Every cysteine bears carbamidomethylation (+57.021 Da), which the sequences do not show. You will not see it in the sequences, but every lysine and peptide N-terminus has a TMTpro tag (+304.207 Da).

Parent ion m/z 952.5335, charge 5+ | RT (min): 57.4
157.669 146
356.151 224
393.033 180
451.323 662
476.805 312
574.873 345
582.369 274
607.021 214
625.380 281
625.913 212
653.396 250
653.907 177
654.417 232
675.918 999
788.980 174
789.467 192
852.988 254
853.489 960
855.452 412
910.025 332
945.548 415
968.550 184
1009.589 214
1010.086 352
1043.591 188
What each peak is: 675.918: b_7++, 853.489: b_10++, 451.323: y_1, 945.548: b_12++, 855.452: y_5, 1010.086: b_13++ iso1, 574.873: b_5++, 910.025: b_11++, 476.805: b_3++, 625.380: b_6++, 582.369: y_2, 653.396: y_3, 1009.589: b_13++, 968.550: y_6
Ranking:
1) QSKPVTTPEEIAQVATISANGDKDIGNIISDAMK [90%]
Precursor mass error: +0.9 ppm
Intensity explained: 73%
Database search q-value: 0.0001
Protein: 60 kDa heat shock protein, mitochondrial (Hspd1, P63038)

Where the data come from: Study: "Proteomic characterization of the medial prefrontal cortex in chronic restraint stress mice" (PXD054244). Material from Mus musculus was analysed. Sample details: material: medial prefrontal cortex. Peptides were produced with trypsin as the protease. The peptides were measured on Orbitrap Fusion Lumos.